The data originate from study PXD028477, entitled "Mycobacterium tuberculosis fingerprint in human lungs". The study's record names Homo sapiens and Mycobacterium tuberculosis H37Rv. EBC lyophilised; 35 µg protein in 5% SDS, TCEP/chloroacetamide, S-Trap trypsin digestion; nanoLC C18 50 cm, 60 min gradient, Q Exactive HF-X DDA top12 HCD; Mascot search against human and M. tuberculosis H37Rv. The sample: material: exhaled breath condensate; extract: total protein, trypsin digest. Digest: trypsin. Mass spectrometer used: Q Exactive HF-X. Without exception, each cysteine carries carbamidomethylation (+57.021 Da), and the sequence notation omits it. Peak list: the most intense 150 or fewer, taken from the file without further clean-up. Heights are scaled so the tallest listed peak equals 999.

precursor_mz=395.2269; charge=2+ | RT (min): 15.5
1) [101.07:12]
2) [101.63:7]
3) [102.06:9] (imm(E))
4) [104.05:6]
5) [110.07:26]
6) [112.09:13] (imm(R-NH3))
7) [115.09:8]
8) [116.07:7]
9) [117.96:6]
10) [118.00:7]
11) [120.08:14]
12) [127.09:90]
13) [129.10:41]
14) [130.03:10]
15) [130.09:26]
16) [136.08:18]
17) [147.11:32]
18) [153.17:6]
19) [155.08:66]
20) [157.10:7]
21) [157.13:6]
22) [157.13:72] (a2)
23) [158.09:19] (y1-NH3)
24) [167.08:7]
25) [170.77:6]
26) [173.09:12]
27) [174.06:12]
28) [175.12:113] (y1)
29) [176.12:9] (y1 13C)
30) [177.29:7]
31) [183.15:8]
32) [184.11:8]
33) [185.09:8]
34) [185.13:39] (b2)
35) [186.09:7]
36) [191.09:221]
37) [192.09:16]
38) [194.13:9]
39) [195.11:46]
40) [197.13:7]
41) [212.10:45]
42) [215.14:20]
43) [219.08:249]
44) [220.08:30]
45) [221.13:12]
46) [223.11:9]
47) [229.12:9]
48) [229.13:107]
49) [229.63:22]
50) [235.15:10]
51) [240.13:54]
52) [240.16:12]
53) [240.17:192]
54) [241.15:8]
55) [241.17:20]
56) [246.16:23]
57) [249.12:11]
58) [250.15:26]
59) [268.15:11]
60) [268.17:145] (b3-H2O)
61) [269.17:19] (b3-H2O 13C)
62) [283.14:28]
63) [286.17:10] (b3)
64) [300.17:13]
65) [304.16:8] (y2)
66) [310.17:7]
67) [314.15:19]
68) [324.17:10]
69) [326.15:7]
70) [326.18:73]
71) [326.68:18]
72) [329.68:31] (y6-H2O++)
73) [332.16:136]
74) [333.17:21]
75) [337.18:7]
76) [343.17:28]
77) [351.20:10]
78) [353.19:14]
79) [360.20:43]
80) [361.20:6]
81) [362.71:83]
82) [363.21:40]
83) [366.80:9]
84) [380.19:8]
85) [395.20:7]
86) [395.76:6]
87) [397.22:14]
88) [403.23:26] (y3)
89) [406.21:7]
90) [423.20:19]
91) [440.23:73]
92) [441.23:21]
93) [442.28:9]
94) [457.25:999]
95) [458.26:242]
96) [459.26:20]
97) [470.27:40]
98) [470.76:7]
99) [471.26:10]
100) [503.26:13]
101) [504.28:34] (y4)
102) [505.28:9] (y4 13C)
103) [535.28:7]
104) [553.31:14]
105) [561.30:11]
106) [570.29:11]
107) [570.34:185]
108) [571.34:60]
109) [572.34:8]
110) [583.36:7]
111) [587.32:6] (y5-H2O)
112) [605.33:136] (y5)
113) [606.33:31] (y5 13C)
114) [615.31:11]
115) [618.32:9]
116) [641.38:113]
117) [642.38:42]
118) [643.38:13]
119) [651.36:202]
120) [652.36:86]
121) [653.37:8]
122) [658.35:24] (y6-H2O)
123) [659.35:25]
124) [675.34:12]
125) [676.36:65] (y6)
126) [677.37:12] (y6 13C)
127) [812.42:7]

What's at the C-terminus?
It is arginine (R).

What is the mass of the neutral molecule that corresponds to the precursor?
788.439 Da, i.e. (m/z − 1.00728) × 2.

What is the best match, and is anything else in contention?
{"LATTVER": "99%"}
Likely co-fragmented peptide: M(+15.99)ALPNAR, charge 2, m/z 394.71; its peaks: 219.08: b2; 246.16: y2; 332.16: b3; 360.20: y3; 457.25: y4; 570.34: y5; 641.38: y6